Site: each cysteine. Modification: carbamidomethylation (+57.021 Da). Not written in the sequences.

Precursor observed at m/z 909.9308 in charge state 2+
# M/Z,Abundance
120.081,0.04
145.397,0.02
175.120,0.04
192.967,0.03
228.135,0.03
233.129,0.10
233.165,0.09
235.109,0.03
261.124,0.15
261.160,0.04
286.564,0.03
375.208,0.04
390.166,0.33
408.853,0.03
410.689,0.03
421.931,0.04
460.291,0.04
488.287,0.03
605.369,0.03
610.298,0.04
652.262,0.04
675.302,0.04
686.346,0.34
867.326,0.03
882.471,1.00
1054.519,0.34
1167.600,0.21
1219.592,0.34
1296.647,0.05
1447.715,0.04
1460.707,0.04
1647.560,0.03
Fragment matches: 120.08 (immonium F), 175.12 (y(1)+), 233.13 (internal PY-CO), 235.11 (a(2)+), 261.12 (internal PY), 390.17 (internal PYE), 652.26 (b(5)+), 675.30 (internal PYEIGD), 686.35 (y(6)+), 882.47 (y(8)+), 1054.52 (y(10)+), 1167.60 (y(11)+), 1296.65 (y(12)+)
Peptide: DFPYEIGDPVPGLEDR, 90%
Elemental formula: C82H119N19O28; Share of listed intensity explained: 73%; Bond coverage: 6 of 15; Source protein: N-terminal kinase-like protein (LOC113498919, A0A7E5W421); Protein's organism: Trichoplusia ni; Order not fixed by the main ion series: D1-Y4, G7-D8, P9-V10, P11-D15

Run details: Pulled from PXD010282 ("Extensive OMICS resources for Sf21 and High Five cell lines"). Species in the dataset: Spodoptera frugiperda and Trichoplusia ni. Conditions of this sample: strain: High Five; material: cells; extract: tryptic peptides, high pH reversed-phase prefractionated; method: MaxQuant Andromeda peak list, HCD FTMS. The proteins underwent trypsin digestion. Note that fragments of known charge are reported as if singly charged.